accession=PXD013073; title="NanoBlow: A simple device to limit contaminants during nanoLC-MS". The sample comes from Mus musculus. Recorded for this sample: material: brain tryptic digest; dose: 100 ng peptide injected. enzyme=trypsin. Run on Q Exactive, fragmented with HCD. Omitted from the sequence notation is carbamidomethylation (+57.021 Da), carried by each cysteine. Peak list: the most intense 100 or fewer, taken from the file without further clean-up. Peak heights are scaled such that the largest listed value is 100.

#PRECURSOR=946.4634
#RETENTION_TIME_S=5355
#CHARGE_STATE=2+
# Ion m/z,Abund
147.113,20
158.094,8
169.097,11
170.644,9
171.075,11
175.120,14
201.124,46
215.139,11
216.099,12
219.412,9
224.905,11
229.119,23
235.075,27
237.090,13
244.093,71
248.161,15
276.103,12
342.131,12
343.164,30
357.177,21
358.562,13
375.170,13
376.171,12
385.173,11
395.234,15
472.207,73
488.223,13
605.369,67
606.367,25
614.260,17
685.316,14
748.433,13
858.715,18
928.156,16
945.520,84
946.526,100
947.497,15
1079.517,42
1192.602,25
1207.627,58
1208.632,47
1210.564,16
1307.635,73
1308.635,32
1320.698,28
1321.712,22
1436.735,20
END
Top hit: DINEIDINMNDPLFTK 99%
Modifications: none
Elemental formula: C82H130N20O29S
Monoisotopic mass: 1890.9033 Da
Share of listed intensity explained: 45%
Protein: Neuroendocrine convertase 2 (Pcsk2, P21661)
Protein's organism: Mus musculus
Neutral mass: 1890.912 Da
Peak identities: 147.113 -> y(1), 201.124 -> a(2), 216.099 -> int. NE-CO, 229.119 -> b(2), 244.093 -> int. NE, 248.161 -> y(2), 343.164 -> b(3), 357.177 -> int. INE, 395.234 -> y(3), 472.207 -> b(4), 605.369 -> y(5), 1079.517 -> y(9), 1192.602 -> y(10), 1307.635 -> y(11), 1308.635 -> y(11) isotope